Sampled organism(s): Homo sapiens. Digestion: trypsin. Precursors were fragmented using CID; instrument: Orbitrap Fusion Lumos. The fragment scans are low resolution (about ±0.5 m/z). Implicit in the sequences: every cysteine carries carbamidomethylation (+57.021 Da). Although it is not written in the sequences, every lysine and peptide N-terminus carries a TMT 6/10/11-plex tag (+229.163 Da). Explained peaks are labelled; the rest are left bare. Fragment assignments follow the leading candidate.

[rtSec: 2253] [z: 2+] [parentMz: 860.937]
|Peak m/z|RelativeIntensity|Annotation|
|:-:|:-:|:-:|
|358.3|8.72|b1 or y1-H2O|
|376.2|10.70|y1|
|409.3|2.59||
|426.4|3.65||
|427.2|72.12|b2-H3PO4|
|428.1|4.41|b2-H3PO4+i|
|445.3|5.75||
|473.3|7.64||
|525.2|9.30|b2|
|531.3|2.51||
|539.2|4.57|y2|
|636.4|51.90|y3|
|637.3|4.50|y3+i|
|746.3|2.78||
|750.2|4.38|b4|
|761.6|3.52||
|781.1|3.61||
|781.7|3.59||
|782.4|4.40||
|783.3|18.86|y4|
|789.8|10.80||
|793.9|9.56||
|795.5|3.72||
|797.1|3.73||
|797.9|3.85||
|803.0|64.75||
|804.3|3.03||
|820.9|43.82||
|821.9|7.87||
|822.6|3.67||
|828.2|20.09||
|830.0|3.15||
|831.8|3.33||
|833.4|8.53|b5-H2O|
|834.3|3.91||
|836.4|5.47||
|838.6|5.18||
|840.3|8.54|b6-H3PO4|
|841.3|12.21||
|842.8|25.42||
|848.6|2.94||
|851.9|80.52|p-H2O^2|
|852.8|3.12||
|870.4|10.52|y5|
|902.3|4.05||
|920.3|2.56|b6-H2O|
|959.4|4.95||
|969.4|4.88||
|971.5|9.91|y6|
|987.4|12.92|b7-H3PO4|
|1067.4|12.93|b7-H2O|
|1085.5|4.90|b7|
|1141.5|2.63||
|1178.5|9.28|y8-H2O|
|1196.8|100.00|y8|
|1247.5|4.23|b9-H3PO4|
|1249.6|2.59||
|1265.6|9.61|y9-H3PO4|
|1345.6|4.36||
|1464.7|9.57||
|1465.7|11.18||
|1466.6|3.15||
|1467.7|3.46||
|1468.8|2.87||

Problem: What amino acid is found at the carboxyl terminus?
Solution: That is lysine (K).

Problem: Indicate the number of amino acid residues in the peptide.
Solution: Residue count: 10.

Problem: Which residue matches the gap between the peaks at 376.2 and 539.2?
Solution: A residue mass of 163.1, that of tyrosine (Y), matches the observed gap of 163.0.

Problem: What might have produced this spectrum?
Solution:
1) QS(+79.97)PQTSFPYK (0.99)

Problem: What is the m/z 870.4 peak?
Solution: The peak at m/z 870.4 belongs to y5, i.e. the last 5 residues (SFPYK), charge 1+.

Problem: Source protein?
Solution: MAP7 domain-containing protein 3 (MAP7D3, Q8IWC1), residues 532 to 541.

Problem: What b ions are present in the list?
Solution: b2, b4 and b7.

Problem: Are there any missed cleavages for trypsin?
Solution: No.